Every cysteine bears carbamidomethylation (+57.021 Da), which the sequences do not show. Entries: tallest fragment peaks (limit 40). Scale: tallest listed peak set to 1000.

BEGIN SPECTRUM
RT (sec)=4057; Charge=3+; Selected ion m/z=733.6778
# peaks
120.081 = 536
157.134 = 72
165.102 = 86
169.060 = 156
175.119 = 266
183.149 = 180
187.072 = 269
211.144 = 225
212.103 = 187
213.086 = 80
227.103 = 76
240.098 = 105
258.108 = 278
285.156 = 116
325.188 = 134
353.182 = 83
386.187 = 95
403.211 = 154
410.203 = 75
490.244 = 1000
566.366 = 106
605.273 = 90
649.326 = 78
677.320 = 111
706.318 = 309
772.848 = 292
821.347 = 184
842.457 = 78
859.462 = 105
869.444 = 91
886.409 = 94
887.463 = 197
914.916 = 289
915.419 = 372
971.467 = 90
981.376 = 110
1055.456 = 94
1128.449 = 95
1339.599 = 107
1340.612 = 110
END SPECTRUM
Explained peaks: none made
Candidates: unidentified
Measured neutral mass: 2198.012 Da

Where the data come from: This one is from Arabidopsis thaliana. The study examines how abscisic acid signalling regulates mRNA translation efficiency in Arabidopsis through the RNA-binding proteins GRP7 and GRP8. In this proteomics part, FLAG-tagged ribosomal protein eL18 was immunoprecipitated from transgenic seedlings to identify ribosome-associated proteins, with wild-type Col-0 seedlings as the negative control. Conditions of this sample: material: seedlings, 3 days old; strain: Col-0; genotype: pACTIN2::FLAG-eL18y transgenic; extract: anti-FLAG immunoprecipitate; method: in-gel digest, nanoLC-MS/MS Q Exactive. Digestion enzyme: trypsin. How were the ions fragmented? By HCD.